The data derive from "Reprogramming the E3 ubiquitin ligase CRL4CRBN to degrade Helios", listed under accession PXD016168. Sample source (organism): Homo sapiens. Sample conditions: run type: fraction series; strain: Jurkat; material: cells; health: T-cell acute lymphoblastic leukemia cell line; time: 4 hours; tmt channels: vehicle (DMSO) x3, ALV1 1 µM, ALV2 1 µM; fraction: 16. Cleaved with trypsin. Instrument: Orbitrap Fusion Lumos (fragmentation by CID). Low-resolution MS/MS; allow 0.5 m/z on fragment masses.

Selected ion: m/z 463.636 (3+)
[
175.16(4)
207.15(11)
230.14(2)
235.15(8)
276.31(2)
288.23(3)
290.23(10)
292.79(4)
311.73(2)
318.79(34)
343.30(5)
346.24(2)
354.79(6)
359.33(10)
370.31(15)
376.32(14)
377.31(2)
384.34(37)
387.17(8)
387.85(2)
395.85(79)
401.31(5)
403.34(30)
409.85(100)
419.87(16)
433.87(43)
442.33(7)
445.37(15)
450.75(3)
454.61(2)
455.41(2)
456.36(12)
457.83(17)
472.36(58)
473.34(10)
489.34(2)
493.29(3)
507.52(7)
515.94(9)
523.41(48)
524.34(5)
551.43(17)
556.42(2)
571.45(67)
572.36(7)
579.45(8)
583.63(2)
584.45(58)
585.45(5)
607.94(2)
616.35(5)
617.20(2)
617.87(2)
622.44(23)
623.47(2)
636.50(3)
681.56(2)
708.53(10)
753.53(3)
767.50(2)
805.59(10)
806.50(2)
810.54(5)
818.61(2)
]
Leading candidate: (tmt)-ILQPHVIALR (0.99)
Modifications: a TMT 6/10/11-plex tag on the N-terminus | Matched intensity: 50% | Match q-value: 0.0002 | Protein: Intermembrane lipid transfer protein VPS13A (VPS13A, Q96RL7) | Residues: 2614-2623 | Taxon: Homo sapiens | Measured neutral mass: 1387.886 Da | Residues the ladder does not order: none
Fragment annotation: [(175.16, "y1"), (288.23, "y2"), (359.33, "y3"), (472.36, "y4"), (571.45, "y5"), (708.53, "y6"), (354.79, "y6^2"), (805.59, "y7"), (403.34, "y7^2"), (343.30, "b1"), (456.36, "b2"), (584.45, "b3"), (681.56, "b4"), (818.61, "b5"), (409.85, "b5^2"), (515.94, "b7^2"), (551.43, "b8^2"), (607.94, "b9^2"), (455.41, "y4-NH3"), (556.42, "a3"), (457.83, "prec-H2O^3"), (473.34, "y4+i"), (572.36, "y5+i"), (585.45, "b3+i"), (806.50, "y7+i")]